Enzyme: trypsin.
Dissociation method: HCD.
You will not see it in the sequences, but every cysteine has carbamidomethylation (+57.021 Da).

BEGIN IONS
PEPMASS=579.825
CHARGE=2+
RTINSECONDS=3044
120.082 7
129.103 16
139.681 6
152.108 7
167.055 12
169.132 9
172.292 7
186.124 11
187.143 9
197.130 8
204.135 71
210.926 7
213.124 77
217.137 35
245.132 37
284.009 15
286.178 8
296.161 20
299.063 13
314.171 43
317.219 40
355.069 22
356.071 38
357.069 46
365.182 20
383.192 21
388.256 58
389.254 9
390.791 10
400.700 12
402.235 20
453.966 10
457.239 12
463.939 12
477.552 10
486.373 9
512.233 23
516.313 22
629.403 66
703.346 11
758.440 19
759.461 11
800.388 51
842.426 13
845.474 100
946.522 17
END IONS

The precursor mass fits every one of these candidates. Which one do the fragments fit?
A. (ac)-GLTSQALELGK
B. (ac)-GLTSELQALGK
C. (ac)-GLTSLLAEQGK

Candidate B, (ac)-GLTSELQALGK.

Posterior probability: 99%
Peak annotations: y1-H2O 129.10, y2-H2O 186.12, y2 204.14, b2 213.12, a3 286.18, b3-H2O 296.16, b3 314.17, y3 317.22, b4-H2O 383.19, y4 388.26, b5-H2O 512.23, y5 516.31, y6 629.40, y7 758.44, b8 842.43, y8 845.47, y9 946.52